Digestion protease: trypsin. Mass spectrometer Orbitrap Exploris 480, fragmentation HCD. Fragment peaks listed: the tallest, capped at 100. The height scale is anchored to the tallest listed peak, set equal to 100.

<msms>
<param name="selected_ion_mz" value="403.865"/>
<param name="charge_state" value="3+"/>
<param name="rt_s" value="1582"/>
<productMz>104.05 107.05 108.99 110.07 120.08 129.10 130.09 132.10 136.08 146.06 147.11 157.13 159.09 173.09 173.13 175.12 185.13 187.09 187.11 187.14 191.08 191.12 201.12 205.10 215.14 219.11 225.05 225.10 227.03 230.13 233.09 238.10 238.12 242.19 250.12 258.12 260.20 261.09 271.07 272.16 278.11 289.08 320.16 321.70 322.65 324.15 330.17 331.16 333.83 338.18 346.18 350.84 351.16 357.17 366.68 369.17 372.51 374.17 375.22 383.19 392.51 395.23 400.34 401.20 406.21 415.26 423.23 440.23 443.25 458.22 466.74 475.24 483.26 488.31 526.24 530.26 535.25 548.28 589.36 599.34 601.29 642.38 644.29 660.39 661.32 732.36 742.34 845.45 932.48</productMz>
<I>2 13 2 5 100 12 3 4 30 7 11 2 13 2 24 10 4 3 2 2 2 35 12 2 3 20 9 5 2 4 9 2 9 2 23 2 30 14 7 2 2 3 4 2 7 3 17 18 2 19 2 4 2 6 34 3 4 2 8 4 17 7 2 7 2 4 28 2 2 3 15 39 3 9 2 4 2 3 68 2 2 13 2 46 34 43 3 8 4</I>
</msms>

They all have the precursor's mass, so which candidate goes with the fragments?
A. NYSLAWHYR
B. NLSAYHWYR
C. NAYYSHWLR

Option: A; peptide: NYSLAWHYR. For the b and y ions, the match counts are 14 for A, 5 for B and 2 for C.

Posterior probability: 0.99
Annotated peaks: 110.07 -> imm(H); 136.08 -> imm(Y); 159.09 -> imm(W); 175.12 -> y1+; 238.12 -> y3++; 250.12 -> a2+; 261.09 -> b2-NH3+; 272.16 -> SLA internal; 278.11 -> b2+; 322.65 -> y4-NH3++; 331.16 -> y4++; 338.18 -> y2+; 366.68 -> y5++; 423.23 -> y6++; 466.74 -> y7++; 475.24 -> y3+; 548.28 -> y8++; 644.29 -> y4-NH3+; 661.32 -> y4+; 732.36 -> y5+; 845.45 -> y6+; 932.48 -> y7+
Looks chimeric with: FATLDIK, charge 2, m/z 404.24; its peaks: 147.11 -> y1+; 219.11 -> b2+; 260.20 -> y2+; 320.16 -> b3+; 375.22 -> y3+; 488.31 -> y4+; 589.36 -> y5+; 660.39 -> y6+